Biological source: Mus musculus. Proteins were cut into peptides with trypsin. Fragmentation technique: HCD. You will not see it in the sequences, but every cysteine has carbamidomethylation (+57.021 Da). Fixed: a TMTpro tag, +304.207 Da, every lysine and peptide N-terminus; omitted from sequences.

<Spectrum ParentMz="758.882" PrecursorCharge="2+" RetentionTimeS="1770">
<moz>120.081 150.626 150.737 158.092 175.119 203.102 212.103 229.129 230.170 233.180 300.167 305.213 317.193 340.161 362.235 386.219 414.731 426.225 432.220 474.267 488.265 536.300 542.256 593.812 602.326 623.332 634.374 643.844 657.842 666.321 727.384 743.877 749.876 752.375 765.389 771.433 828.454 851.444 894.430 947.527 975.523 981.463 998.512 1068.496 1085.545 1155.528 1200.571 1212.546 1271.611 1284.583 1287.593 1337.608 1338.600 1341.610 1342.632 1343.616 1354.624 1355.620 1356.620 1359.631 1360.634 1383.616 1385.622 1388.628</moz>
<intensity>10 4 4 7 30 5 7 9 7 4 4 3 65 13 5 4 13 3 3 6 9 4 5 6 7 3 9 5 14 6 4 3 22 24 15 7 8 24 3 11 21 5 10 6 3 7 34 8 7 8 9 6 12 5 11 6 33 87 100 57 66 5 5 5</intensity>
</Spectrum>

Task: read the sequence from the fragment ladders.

Precursor neutral mass is 1515.749 Da (m/z 758.882, charge state 2+).

y series, C-terminal residue first, counted from water plus a proton (19.018):
y1 175.119: +156.101 = R
y3 317.193: +142.074 = possibly A + A
y4 432.220: +115.027 = D
y6 666.321: +234.101 = a gap that fits A + Y, or F + S, or H + P (order open)
y7 765.389: +99.068 = V
y8 894.430: +129.041 = E
y9 981.463: +87.033 = S
y10 1068.496: +87.033 = S
y11 1155.528: +87.032 = S
Going from the last y ion to the whole peptide (MH+): 361.23 = G with the terminal +304.21

Beginning at a proton (1.007), read the b ions from the N-terminus:
b1 362.235: +361.228 = G with the terminal +304.21
b3 536.300: +174.065 = possibly S + S
b4 623.332: +87.032 = S
b5 752.375: +129.043 = E
b6 851.444: +99.069 = V
b7 998.512: +147.068 = F
b8 1085.545: +87.033 = S
b9 1200.571: +115.026 = D
b10 1271.611: +71.040 = A
From the end of the b ladder to the whole peptide (MH+, less water): 227.14 = a gap that fits A + R, or L/I + N, or Q + V (order open)

The complement of y 175.119 lies 71.03 from b 1271.611: A

The matching sequence is GSSSEVFSDAAR, which has a calculated mass of 1515.749 Da.

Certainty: very strong, 99%
Peak assignments: 175.12 is y1+, 317.19 is y3+, 432.22 is y4+, 666.32 is y6+, 765.39 is y7+, 894.43 is y8+, 981.46 is y9+, 1068.50 is y10+, 1155.53 is y11+, 362.24 is b1+, 536.30 is b3+, 623.33 is b4+, 752.38 is b5+, 851.44 is b6+, 998.51 is b7+, 1085.55 is b8+, 1200.57 is b9+, 1271.61 is b10+, 158.09 is y1-NH3+, 229.13 is y2-NH3+, 300.17 is y3-NH3+, 749.88 is parent-H2O++, 120.08 is imm F, 305.21 is cleaved tag